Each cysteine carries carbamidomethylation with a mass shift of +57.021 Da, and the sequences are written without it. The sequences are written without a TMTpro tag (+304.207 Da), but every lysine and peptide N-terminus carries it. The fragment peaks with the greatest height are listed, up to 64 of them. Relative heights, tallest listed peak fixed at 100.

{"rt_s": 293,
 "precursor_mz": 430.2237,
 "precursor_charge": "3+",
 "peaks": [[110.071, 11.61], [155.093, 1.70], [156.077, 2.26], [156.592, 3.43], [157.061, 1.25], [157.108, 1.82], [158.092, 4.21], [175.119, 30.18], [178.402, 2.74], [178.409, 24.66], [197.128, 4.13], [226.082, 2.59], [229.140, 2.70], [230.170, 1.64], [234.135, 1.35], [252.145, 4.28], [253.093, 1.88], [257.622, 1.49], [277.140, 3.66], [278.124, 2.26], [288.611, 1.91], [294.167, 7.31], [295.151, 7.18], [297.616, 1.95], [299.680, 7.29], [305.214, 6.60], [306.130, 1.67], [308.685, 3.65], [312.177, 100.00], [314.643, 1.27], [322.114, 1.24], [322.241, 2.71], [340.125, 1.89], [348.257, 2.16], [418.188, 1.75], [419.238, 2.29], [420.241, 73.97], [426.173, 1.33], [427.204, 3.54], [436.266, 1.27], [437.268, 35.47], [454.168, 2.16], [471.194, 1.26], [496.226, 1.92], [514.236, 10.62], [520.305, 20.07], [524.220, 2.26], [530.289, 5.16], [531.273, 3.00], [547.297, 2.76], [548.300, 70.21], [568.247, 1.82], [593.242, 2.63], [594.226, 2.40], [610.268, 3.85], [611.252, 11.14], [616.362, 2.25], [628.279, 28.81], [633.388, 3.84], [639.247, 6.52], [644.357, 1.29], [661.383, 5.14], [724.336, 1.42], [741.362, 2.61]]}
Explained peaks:
110.071 → Imm-H
156.592 → y2++
157.108 → y1-H2O
158.092 → y1-NH3
175.119 → y1
253.093 → int(DH)
257.622 → y4++
294.167 → y2-H2O
295.151 → y2-NH3
305.214 → whole tag
306.130 → y5-NH3++
312.177 → y2
314.643 → y5++
322.114 → int(SDH-H2O)
340.125 → int(SDH)
420.241 → b1
427.204 → y3
454.168 → int(NSDH)
496.226 → y4-H2O
514.236 → y4
520.305 → a2
530.289 → b2-H2O
531.273 → b2-NH3
548.300 → b2
610.268 → y5-H2O
611.252 → y5-NH3
628.279 → y5
633.388 → a3
644.357 → b3-NH3
661.383 → b3
724.336 → y6-NH3
741.362 → y6
Candidates:
#1 DQINSDHR: 0.99
Bonds covered: 7 of 7 | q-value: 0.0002 | Order taken from the database: none

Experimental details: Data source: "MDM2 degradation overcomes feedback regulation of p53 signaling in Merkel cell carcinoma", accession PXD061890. The sample was sourced from Homo sapiens. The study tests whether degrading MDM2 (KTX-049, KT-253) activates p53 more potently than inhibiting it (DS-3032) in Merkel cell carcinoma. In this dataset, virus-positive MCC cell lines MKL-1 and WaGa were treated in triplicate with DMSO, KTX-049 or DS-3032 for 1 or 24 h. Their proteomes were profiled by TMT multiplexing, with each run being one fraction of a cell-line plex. Cleavage enzyme: trypsin. Run on Orbitrap Fusion Lumos, fragmented with HCD.